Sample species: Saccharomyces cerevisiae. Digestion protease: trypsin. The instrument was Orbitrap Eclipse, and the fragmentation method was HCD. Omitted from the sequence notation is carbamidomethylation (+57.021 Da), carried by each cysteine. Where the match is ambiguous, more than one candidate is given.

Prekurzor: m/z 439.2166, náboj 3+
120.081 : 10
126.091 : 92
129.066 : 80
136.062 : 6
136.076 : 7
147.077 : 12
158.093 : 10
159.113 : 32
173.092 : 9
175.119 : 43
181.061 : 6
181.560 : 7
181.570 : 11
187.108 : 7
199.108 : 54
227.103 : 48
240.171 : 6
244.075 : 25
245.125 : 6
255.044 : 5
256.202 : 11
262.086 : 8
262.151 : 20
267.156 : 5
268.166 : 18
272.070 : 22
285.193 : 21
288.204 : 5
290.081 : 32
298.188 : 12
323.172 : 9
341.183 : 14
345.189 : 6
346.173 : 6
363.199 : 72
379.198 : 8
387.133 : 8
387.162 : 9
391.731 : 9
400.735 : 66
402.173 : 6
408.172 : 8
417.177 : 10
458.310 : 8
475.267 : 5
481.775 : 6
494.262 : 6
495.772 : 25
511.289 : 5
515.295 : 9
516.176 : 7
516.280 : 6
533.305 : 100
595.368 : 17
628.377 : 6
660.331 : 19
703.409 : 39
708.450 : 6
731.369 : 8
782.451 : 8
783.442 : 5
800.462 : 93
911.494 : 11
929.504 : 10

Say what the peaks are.
y1 = 175.119 | y2 = 262.151 | y3 = 363.199 | y4 = 533.305 | y4++ = 267.156 | y5 = 703.409 | y6 = 800.462 | y6++ = 400.735 | y7 = 929.504 | b2 = 290.081 | b3 = 387.133 | b4 = 516.176 | y1-NH3 = 158.093 | y2-NH3 = 245.125 | y3-H2O = 345.189 | y3-NH3 = 346.173 | y4-H2O = 515.295 | y4-NH3 = 516.280 | y6-H2O = 782.451 | y6-NH3 = 783.442 | y6-H2O++ = 391.731 | y7-H2O = 911.494 | b2-H2O = 272.070 | a2 = 262.086 | int PE-CO = 199.108 | int PE = 227.103 | int PK[Acetyl]-CO = 240.171 | int PK[Acetyl] = 268.166 | int PEPK[Acetyl] = 494.262 | imm(K(ac)-NH3) = 126.091

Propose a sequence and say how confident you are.
ECPEPK[Acetyl]K[Acetyl]TSR
Confidence: very likely, 90%